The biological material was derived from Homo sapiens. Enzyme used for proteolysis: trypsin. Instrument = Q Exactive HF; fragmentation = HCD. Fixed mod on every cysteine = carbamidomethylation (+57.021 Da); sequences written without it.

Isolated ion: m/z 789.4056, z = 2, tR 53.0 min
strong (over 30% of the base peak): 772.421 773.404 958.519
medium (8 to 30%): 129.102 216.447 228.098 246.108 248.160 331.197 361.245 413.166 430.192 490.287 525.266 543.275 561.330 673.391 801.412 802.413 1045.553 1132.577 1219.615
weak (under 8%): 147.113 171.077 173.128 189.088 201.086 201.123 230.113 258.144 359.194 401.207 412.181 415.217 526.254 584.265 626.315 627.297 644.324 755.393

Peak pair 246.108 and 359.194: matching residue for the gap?
Between the peaks lies a gap of 113.086, matching leucine or isoleucine (L/I), for which the residue mass is 113.084.

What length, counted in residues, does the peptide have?
The peptide has 16 residues.

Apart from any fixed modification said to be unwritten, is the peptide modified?
Negative.

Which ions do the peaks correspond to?
* 147.113 = y1+ +K
* 248.160 = y2+ +T
* 673.391 = y6+
* 958.519 = y9+ +PST
* 1045.553 = y10+ +S
* 1132.577 = y11+ +S
* 1219.615 = y12+ +S
* 189.088 = b2+ +TS
* 246.108 = b3+ +G
* 359.194 = b4+ +L
* 129.102 = y1-H2O+
* 171.077 = b2-H2O+
* 228.098 = b3-H2O+
* 331.197 = a4+
* 258.144 = int SGL

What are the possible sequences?
TSGLSSSPSTPTQVTK (prob. 99%)